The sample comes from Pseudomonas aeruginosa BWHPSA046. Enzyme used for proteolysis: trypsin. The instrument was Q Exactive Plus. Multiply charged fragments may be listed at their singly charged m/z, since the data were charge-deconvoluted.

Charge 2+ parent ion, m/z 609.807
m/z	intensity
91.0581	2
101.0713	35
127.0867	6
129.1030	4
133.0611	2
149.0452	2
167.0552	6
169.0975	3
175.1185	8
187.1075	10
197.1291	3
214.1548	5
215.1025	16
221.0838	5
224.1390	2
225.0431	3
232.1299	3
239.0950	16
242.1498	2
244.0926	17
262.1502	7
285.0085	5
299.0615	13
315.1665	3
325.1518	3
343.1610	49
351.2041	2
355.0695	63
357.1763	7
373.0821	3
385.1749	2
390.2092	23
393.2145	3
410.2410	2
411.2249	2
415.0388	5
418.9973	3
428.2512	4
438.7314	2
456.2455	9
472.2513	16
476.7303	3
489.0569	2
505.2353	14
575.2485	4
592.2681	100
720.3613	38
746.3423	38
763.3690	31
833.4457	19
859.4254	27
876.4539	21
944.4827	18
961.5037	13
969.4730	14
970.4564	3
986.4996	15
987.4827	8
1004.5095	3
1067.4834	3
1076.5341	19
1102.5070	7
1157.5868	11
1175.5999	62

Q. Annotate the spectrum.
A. y1 (175.1185), y2 (262.1502), y3 (390.2092), y4 (505.2353), y5 (592.2681), y6 (763.3690), y7 (876.4539), y7^2 (438.7314), y8 (1004.5095), b2 (215.1025), b3 (343.1610), b4 (456.2455), y6-NH3 (746.3423), y7-NH3 (859.4254), y8-H2O (986.4996), y8-NH3 (987.4827), y9-NH3 (1102.5070), b3-H2O (325.1518), a2 (187.1075), a3 (315.1665), a4 (428.2512), QL-CO internal (214.1548), QL internal (242.1498), DQ internal (244.0926), DQL internal (357.1763), Imm-Q (101.0713)

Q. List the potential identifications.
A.
- VDQLK[Carbamyl]SDQSR (strong, 90%)